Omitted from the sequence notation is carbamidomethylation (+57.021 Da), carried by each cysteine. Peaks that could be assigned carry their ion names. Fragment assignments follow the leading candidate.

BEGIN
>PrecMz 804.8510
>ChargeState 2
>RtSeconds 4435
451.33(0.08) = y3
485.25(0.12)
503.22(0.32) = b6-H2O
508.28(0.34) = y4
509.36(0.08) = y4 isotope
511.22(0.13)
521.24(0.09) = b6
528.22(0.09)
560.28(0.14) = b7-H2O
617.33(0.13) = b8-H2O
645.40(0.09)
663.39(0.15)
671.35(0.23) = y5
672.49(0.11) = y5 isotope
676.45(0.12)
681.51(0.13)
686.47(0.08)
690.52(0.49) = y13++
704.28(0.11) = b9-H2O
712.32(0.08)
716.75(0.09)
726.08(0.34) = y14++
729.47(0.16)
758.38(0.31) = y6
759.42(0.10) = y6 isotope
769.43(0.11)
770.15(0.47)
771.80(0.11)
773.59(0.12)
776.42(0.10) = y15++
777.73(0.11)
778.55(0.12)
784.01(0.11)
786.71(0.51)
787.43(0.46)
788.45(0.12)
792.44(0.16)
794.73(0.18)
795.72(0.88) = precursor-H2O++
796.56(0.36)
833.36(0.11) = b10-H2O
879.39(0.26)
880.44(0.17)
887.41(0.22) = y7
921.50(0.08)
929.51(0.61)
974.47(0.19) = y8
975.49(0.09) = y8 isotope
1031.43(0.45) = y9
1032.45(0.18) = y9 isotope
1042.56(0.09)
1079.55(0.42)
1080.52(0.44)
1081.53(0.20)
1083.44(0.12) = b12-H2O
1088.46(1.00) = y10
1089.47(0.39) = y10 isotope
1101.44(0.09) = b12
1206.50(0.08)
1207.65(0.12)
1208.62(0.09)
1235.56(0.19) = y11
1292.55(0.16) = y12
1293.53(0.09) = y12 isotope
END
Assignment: GTASGFGGSESYGFER
Assignment confidence: 99%
Modifications: none; Chemical formula: C69H97N19O26; Bond coverage: 13 of 15

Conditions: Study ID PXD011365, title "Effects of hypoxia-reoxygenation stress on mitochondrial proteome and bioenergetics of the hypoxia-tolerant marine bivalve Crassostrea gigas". The sample was taken from Magallana gigas. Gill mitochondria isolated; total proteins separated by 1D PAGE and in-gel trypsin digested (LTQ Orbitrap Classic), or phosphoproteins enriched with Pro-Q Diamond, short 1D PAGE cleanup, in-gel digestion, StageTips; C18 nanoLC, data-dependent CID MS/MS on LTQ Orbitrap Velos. The sample: material: gill mitochondria; extract: phosphoprotein-enriched mitochondrial proteins. Proteins were cut into peptides with trypsin. Fragmentation type: CID. Low-resolution MS/MS; allow 0.5 m/z on fragment masses.